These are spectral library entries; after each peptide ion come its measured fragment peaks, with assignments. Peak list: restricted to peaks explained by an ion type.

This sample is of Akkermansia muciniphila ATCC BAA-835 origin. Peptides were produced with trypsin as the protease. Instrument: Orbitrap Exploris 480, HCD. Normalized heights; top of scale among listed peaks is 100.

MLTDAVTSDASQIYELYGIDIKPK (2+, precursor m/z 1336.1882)
129.102:48 y1-H2O
217.137:29 a2
226.155:16 y2-H2O
244.166:86 y2
245.132:27 b2
286.140:20 internal DAV
288.119:31 internal TDA
346.178:16 b3
372.260:63 y3
387.188:31 internal TDAV
399.223:14 internal GIDI
401.205:22 internal LTDA
449.203:12 internal YGID
461.205:28 b4
485.345:69 y4
504.249:34 a5
514.232:26 b5-H2O
532.244:100 b5
600.372:75 y5
603.318:29 a6
613.302:33 b6-H2O
631.312:69 b6
713.451:14 y6
714.341:19 b7-H2O
732.360:30 b7
770.478:92 y7
801.380:12 b8-H2O
933.542:68 y8
934.407:13 b9
987.447:15 b10-H2O
1005.453:22 b10
1021.036:13 y18^2
1046.632:43 y9
1175.665:43 y10
1214.614:23 b22^2
1220.544:14 b12
1327.191:15 precursor-H2O^2
1327.680:37 precursor-NH3^2
1333.644:21 b13
1338.730:84 y11
1451.812:36 y12
1579.876:18 y13
1666.913:34 y14
1737.958:21 y15
1852.977:16 y16
1939.998:24 y17
2041.065:31 y18
How sure: very high, 99%

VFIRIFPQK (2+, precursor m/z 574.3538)
101.071:3 Imm-Q
120.081:42 Imm-F
129.102:35 y1-H2O
130.086:16 y1-NH3
147.113:27 y1
198.124:4 internal PQ-CO
219.149:20 a2
226.119:19 internal PQ
247.144:11 b2
257.162:3 y2-H2O
258.144:5 y2-NH3
275.172:4 y2
354.215:3 y3-H2O
355.198:5 y3-NH3
372.225:33 y3
388.745:7 b6^2
437.270:3 b7^2
451.286:2 y7^2
516.328:16 b4
519.292:5 y4
524.820:10 y8^2
530.348:3 internal FIRI
565.841:17 precursor-NH3^2
601.420:7 a5
629.416:18 b5
748.488:26 a6
771.459:5 y6-NH3
776.483:100 b6
788.479:6 y6
873.541:3 b7
884.536:10 y7-NH3
901.563:19 y7
973.601:19 a8
1001.594:42 b8
1031.608:6 y8-NH3
1048.631:13 y8
How sure: very high, 99%